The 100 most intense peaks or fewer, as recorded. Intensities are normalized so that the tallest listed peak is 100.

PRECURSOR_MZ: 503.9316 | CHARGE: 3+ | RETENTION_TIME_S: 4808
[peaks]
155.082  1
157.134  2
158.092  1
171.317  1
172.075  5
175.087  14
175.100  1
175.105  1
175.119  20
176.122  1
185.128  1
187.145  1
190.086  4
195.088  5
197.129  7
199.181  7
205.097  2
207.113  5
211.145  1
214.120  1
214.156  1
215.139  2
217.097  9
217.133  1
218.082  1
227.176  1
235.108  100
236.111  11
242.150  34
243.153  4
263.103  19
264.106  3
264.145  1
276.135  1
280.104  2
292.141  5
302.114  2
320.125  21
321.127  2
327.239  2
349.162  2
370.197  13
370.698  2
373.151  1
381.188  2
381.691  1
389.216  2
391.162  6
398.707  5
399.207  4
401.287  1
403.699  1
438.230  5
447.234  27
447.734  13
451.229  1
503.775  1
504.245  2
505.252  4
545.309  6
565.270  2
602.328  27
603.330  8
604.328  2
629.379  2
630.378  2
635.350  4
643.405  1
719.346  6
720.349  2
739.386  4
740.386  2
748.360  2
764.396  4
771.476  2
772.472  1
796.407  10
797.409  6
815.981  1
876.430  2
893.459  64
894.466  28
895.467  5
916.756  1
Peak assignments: 175.119 y1 +R, 389.216 y3 +VD, 545.309 y5 +GV, 602.328 y6 +G, 739.386 y7 +H, 370.197 y7++, 796.407 y8 +G, 398.707 y8++, 893.459 y9 +P, 447.234 y9++, 263.103 b2 +DF, 320.125 b3 +G, 391.162 b4 +A, 158.092 y1-NH3, 876.430 y9-NH3, 438.230 y9-H2O++, 302.114 b3-H2O, 373.151 b4-H2O, 235.108 a2, 155.082 internal-PG, 157.134 internal-AL-CO, 185.128 internal-AL, 195.088 internal-GH, 199.181 internal-LI-CO, 205.097 internal-FG, 211.145 internal-IP, 214.120 internal-GGV, 227.176 internal-LI, 242.150 internal-GAL, 276.135 internal-FGA, 292.141 internal-PGH, 349.162 internal-PGHG, 505.252 internal-PGHGGV, 176.122 y1 M+1, 236.111 a2 M+1, 243.153 internal-GAL M+1, 264.106 b2 M+1, 321.127 b3 M+1, 370.698 y7++ M+1, 399.207 y8++ M+1, 447.734 y9++ M+1, 603.330 y6 M+1, 604.328 y6 M+2, 740.386 y7 M+1, 797.409 y8 M+1, 894.466 y9 M+1, 895.467 y9 M+2
Proposed peptides:
- DFGALIPGHGGVVDR (prob. 0.99)
Mods: none
Error: -0.4 ppm
Share of listed intensity explained: 84%
Residues whose order the peaks leave open: D1-F2, G11-V12, V13-D14

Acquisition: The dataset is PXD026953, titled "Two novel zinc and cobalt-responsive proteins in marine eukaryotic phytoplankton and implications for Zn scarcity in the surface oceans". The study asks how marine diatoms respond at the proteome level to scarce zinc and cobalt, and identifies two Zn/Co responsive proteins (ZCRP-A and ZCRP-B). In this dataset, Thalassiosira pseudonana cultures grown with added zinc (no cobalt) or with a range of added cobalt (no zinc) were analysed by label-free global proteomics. Recorded for this sample: organism: Thalassiosira pseudonana; strain: CCMP1335; material: whole cells; treatment: cobalt added (no zinc); time: log phase; medium: EDTA-buffered trace metal seawater medium. Proteins were digested with trypsin. Instrument of acquisition: Q Exactive.